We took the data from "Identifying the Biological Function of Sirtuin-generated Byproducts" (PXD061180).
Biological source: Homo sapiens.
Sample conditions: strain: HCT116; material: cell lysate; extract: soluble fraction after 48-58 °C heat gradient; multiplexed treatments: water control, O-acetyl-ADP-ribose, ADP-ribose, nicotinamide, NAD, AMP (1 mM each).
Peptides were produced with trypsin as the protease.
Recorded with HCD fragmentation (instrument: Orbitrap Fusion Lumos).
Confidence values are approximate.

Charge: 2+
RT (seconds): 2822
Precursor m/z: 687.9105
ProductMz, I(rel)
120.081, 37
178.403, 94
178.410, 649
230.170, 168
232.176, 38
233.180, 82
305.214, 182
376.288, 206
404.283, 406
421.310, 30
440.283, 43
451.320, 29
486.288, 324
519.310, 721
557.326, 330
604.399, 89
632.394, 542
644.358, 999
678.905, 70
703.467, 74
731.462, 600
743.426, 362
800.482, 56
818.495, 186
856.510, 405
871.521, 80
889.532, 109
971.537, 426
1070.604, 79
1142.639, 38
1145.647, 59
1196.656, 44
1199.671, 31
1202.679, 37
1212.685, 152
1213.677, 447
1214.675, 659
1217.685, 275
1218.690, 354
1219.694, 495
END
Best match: (tmtpro)-VDLVARGQGR
Posterior probability: 40%
Close rivals: none
Observed mass: 1373.806 Da
Peak identities: 305.214 [whole tag], 376.288 [a1], 404.283 [b1], 519.310 [b2], 604.399 [a3], 632.394 [b3], 644.358 [y6], 678.905 [prec-18^2], 703.467 [a4], 731.462 [b4], 743.426 [y7], 856.510 [y8], 971.537 [y9]